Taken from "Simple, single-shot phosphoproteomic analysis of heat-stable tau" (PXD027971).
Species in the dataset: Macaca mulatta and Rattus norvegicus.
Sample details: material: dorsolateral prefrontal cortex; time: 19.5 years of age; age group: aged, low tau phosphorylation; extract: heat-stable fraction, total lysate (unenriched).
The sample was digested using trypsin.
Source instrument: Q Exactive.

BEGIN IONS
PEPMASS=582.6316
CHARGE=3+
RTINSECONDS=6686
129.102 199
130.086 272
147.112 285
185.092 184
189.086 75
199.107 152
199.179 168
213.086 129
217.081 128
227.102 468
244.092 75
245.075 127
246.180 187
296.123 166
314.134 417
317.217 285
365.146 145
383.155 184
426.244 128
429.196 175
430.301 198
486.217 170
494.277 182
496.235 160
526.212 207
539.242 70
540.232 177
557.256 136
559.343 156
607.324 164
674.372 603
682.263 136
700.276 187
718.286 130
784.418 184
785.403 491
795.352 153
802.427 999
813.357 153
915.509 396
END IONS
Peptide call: ETSPESSLIQDEIAVK 99%
Modified residues: none
Elemental formula: C74H124N18O30
Calculated monoisotopic mass: 1744.8731 Da
Error: -0.1 ppm
Explained intensity: 80%
Cleavages seen: 9 of 15
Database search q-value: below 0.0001
Measured neutral mass: 1744.873 Da
Marked peaks: 129.102 y1-18; 130.086 y1-17; 147.112 y1; 185.092 internal SP; 189.086 internal TS; 199.107 internal PE-28; 213.086 b2-18; 217.081 internal ES; 227.102 internal PE; 244.092 internal QD; 245.075 internal DE; 246.180 y2; 296.123 internal SPE-18; 314.134 internal SPE; 317.217 y3; 429.196 internal DEIA; 430.301 y4; 486.217 internal IQDE; 526.212 b5-18; 559.343 y5; 674.372 y6; 700.276 b7-18; 718.286 b7; 784.418 y7-18; 785.403 y7-17; 802.427 y7; 813.357 b8-18; 915.509 y8